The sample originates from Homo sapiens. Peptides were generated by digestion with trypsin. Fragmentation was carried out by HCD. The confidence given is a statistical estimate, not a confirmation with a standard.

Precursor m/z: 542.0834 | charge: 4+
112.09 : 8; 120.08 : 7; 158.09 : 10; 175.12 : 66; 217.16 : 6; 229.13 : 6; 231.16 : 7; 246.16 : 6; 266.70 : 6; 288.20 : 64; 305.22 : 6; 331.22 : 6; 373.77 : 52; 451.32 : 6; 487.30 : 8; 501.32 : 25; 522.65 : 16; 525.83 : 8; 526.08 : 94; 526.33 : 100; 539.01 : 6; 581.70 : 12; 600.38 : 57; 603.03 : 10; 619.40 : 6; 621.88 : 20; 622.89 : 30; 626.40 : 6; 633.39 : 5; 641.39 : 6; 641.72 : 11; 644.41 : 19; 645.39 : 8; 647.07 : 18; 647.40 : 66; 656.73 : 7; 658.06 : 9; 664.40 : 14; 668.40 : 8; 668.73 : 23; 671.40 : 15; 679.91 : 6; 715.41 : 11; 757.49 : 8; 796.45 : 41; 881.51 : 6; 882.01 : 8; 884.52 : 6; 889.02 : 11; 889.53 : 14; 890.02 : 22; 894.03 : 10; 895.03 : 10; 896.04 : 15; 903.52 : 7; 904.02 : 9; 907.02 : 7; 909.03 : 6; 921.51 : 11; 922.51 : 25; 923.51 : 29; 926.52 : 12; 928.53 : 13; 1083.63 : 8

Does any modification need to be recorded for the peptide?
Yes, the following: a TMTpro tag on the N-terminus, oxidation on M5 and a TMTpro tag on K7.

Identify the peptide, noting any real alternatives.
[+304.2071]-RVTIM[+15.9949]PK[+304.2071]DIQLAR
Confidence: 99%

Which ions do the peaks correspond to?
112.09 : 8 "immonium R-NH3"; 120.08 : 7 "unknown"; 158.09 : 10 "y1-NH3"; 175.12 : 66 "y1"; 217.16 : 6 "unknown"; 229.13 : 6 "y2-NH3"; 231.16 : 7 "b1 2+"; 246.16 : 6 "y2"; 266.70 : 6 "unknown"; 288.20 : 64 "unknown"; 305.22 : 6 "cleaved tag"; 331.22 : 6 "b3 2+"; 373.77 : 52 "unknown"; 451.32 : 6 "unknown"; 487.30 : 8 "y4"; 501.32 : 25 "unknown"; 522.65 : 16 "b8 3+"; 525.83 : 8 "unknown"; 526.08 : 94 "p-CH4SO 4+"; 526.33 : 100 "p-CH4SO 4+ M+1"; 539.01 : 6 "unknown"; 581.70 : 12 "unknown"; 600.38 : 57 "y5"; 603.03 : 10 "b10 3+"; 619.40 : 6 "unknown"; 621.88 : 20 "unknown"; 622.89 : 30 "y8 2+"; 626.40 : 6 "unknown"; 633.39 : 5 "unknown"; 641.39 : 6 "unknown"; 641.72 : 11 "unknown"; 644.41 : 19 "b3-NH3"; 645.39 : 8 "PK[+304.2071]D internal"; 647.07 : 18 "unknown"; 647.40 : 66 "unknown"; 656.73 : 7 "unknown"; 658.06 : 9 "unknown"; 664.40 : 14 "b12 3+"; 668.40 : 8 "unknown"; 668.73 : 23 "unknown"; 671.40 : 15 "unknown"; 679.91 : 6 "unknown"; 715.41 : 11 "y6"; 757.49 : 8 "b4-NH3"; 796.45 : 41 "unknown"; 881.51 : 6 "unknown"; 882.01 : 8 "unknown"; 884.52 : 6 "unknown"; 889.02 : 11 "unknown"; 889.53 : 14 "unknown"; 890.02 : 22 "unknown"; 894.03 : 10 "unknown"; 895.03 : 10 "b10-H2O 2+"; 896.04 : 15 "unknown"; 903.52 : 7 "unknown"; 904.02 : 9 "unknown"; 907.02 : 7 "unknown"; 909.03 : 6 "unknown"; 921.51 : 11 "unknown"; 922.51 : 25 "unknown"; 923.51 : 29 "unknown"; 926.52 : 12 "unknown"; 928.53 : 13 "unknown"; 1083.63 : 8 "unknown"